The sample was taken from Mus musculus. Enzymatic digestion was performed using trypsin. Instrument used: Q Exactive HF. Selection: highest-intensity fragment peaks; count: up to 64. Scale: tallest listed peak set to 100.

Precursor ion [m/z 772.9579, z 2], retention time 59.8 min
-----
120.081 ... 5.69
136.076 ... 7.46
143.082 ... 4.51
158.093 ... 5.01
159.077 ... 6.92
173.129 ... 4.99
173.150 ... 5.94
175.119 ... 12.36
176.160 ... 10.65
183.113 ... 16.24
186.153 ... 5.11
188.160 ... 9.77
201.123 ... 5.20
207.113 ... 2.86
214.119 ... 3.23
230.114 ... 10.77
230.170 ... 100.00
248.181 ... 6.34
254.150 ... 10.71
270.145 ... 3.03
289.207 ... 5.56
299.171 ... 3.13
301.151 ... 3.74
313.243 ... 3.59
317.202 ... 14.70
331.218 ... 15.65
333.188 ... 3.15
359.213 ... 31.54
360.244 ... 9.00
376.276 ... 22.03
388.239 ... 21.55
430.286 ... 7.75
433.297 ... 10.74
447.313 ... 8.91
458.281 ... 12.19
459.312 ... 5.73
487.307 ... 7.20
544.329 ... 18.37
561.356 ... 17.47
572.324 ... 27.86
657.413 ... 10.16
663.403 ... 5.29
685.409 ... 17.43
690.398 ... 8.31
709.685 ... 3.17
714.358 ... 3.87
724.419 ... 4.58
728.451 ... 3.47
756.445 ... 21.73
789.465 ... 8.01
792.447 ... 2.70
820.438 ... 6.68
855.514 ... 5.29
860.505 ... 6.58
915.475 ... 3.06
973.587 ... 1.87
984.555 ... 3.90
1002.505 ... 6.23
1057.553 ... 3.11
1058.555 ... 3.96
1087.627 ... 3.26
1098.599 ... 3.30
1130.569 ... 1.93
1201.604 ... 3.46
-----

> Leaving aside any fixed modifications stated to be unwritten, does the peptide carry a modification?
Yes: a TMT 6/10/11-plex tag on the N-terminus and a TMT 6/10/11-plex tag on K10.

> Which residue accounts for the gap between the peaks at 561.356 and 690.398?
For a gap of 129.042, the match is glutamate (E), with residue mass 129.043.

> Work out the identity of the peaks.
376.276: y1 +K[TMT6plex]; 447.313: y2 +A; 561.356: y3 +N; 690.398: y4 +E; 789.465: y5 +V; 860.505: y6 +A; 973.587: y7 +L; 1087.627: y8 +N; 359.213: b1 +[TMT6plex]-E; 458.281: b2 +V; 572.324: b3 +N; 685.409: b4 +L; 756.445: b5 +A; 855.514: b6 +V; 984.555: b7 +E; 1098.599: b8 +N; 331.218: a1; 430.286: a2; 657.413: a4; 728.451: a5; 299.171: int(NLA); 230.170: cleaved tag

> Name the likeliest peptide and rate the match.
[TMT6plex]-EVNLAVENAK[TMT6plex]
How sure: 0.99

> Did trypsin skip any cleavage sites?
Zero.

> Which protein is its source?
4-trimethylaminobutyraldehyde dehydrogenase (Aldh9a1, Q9JLJ2), residues 50 to 59.

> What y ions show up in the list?
y1, y2, y3, y4, y5, y6, y7 and y8.